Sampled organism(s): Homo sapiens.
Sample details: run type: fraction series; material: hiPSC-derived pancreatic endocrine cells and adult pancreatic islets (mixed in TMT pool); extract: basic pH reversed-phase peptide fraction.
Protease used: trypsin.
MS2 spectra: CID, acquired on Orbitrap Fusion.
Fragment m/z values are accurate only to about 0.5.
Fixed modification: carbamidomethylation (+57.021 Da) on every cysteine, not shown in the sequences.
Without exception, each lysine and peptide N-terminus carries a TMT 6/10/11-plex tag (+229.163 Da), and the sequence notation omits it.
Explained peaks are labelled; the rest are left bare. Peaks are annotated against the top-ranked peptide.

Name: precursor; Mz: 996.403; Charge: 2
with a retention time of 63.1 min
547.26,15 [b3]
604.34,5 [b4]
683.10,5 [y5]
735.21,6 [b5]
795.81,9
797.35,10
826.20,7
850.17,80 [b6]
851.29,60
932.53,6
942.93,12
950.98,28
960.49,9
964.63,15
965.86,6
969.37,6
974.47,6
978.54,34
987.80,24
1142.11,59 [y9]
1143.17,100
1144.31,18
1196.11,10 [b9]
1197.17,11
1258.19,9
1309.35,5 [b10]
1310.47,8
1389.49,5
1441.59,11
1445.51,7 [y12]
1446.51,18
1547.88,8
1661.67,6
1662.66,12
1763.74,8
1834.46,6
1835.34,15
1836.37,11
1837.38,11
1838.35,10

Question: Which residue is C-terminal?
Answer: Arginine (R).

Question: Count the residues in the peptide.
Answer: 15 amino acid residues.

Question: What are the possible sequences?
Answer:
* TSEGMDGCELMCCGR	99%

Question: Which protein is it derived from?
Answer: Protein Wnt-5a (WNT5A, P41221), residues 328 to 342; it is shared, with other genes numbering 1.

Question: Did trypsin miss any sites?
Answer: Zero missed sites.

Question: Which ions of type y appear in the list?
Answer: y5, y9 and y12.